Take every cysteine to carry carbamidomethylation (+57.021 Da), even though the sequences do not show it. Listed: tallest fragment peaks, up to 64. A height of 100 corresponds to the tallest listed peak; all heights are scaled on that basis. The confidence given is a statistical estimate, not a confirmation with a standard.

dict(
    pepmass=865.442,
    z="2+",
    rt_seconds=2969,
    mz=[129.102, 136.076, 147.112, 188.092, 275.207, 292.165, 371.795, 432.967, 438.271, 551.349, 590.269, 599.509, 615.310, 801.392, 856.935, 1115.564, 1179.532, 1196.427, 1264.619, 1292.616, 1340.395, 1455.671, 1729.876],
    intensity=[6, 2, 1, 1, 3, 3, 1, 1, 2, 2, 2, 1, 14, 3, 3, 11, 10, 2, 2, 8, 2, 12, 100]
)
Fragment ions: y1 = 147.112, y2 = 275.207, y3 = 438.271, y4 = 551.349, y9 = 1115.564, b5 = 615.310, b10 = 1179.532, b10++ = 590.269, b11 = 1292.616, b12 = 1455.671, y1-H2O = 129.102, a11 = 1264.619, prec-NH3++ = 856.935, prec = 1729.876, immonium Y = 136.076
First choice: TLREN[Deamidated]GTYNEIYKK, 0.90
Modified residues: deamidation on N5; Molecular formula: C76H120N20O26; Theoretical neutral mass: 1728.8683 Da; Share of listed intensity explained: 92%; Bonds covered: 5 of 13; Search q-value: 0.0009; Measured neutral mass: 1728.869 Da; Stretches of unproven order: T1-N5, G6-E10

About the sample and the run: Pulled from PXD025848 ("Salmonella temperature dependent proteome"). Biological source: Salmonella enterica subsp. enterica serovar Typhimurium str. 14028S. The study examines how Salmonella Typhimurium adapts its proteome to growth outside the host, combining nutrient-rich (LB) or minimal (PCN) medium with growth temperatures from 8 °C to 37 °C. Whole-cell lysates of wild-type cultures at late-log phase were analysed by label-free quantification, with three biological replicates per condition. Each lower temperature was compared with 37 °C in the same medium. The proteins were cleaved with trypsin. The instrument used was Q Exactive.